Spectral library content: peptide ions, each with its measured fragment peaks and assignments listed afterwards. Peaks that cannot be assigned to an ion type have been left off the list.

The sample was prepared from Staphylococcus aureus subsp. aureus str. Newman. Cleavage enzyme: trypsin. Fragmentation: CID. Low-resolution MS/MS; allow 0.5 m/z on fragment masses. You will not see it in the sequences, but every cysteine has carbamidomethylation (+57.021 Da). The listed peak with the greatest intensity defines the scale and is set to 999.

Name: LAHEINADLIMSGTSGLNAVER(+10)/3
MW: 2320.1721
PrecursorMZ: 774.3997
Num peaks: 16
598.4 976 y5
599.5 427 y5 iso1
616.4 402 y12^2
655.0 415 b12^2
711.4 456 y6
713.5 999 y20^3
734.3 702 b14^2
855.5 697 y8
862.6 673 b17^2
919.7 364 b18^2
949.6 425 a9
955.3 484 b19^2
977.6 669 b9
1004.8 836 b20^2
1013.6 383 y10
1090.7 794 b10
Confidence in the match: very high, 99%

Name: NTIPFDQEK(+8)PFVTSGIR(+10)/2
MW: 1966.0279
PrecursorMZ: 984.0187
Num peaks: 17
311.2 15 b3-18
543.5 29 y5
642.5 12 y6
811.0 38 y14-18^2
820.2 999 y14^2
876.8 138 y15^2
886.6 285 y8
887.6 80 y8 iso1
927.5 31 b8-18
1022.7 72 y9
1023.7 15 y9 iso1
1151.8 35 y10
1152.9 11 y10 iso1
1279.8 104 y11
1280.9 26 y11 iso1
1639.0 153 y14
1640.0 119 y14 iso1
Confidence in the match: very high, 99%